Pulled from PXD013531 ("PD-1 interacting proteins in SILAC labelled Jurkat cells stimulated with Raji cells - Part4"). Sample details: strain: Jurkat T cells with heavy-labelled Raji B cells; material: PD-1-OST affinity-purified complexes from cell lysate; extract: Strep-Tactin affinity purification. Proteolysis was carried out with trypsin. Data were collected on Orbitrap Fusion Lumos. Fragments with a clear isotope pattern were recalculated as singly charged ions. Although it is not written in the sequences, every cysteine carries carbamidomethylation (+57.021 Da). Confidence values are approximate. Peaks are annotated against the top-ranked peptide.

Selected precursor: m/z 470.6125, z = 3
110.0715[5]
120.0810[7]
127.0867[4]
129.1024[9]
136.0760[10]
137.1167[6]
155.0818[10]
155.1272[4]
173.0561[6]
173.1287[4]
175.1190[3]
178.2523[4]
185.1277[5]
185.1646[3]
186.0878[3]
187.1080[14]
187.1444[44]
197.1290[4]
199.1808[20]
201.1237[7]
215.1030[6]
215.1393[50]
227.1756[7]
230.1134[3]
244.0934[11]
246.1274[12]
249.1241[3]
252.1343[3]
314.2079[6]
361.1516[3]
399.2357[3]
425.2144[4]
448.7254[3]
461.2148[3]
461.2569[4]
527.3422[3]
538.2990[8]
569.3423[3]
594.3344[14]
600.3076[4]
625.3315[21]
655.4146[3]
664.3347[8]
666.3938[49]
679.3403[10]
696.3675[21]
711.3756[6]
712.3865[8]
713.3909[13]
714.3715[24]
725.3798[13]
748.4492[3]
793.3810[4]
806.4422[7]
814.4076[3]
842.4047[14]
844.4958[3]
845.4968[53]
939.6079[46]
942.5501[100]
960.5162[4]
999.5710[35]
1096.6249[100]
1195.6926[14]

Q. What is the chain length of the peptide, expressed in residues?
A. The peptide is 14 residues long.

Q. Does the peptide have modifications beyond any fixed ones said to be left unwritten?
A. Yes. On the peptide: a heavy SILAC label on R11 and a heavy SILAC label on K14.

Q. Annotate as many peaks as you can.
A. 1096.6249 (y11); 942.5501 (y9); 845.4968 (y8); 215.1393 (b2); 187.1444 (a2); 999.5710 (y10); 1195.6926 (y12); 155.0818 (internal PG); 806.4422 (b9); 314.2079 (b3); 137.1167 (y1-H2O); 127.0867 (internal PG-CO); 155.1272 (y1); 197.1290 (b2-H2O); 748.4492 (y7); 399.2357 (y12+++); 252.1343 (internal PGP)

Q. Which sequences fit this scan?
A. TLVPGPPGSSR(+10)PVK(+8)
Match confidence: firm
Other possibilities: none